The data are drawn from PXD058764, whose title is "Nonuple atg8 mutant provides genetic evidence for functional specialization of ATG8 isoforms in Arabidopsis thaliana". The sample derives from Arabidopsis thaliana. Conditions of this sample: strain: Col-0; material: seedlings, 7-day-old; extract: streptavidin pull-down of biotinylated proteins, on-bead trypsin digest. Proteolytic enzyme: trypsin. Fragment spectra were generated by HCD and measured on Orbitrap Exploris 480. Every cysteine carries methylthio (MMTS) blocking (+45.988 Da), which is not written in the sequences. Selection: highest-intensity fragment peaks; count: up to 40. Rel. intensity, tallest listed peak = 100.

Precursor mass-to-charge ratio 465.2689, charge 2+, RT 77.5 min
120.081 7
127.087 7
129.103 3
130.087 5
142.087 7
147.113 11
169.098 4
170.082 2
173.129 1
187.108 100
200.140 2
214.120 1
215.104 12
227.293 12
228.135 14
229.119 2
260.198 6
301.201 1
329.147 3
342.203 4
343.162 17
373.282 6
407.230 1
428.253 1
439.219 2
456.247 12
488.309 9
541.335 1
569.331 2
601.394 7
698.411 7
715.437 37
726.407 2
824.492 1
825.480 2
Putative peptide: DVNLDLIK
Assignment confidence: confident, 99%
Other possibilities: none found
PTMs: none
Elemental formula: C41H72N10O14
Mass error: +0.3 ppm
Explained intensity: 83%
Order not shown by the fragments: D1-V2
Matched peaks: 129.103: y1-H2O, 130.087: y1-NH3, 147.113: y1, 187.108: a2, 200.140: int. NL-CO, 214.120: int. VN, 215.104: b2, 228.135: int. NL, 229.119: int. LD, 260.198: y2, 301.201: y5^2+, 329.147: b3, 342.203: int. LDL, 343.162: int. NLD, 373.282: y3, 456.247: int. NLDL, 488.309: y4, 601.394: y5, 698.411: y6-NH3, 715.437: y6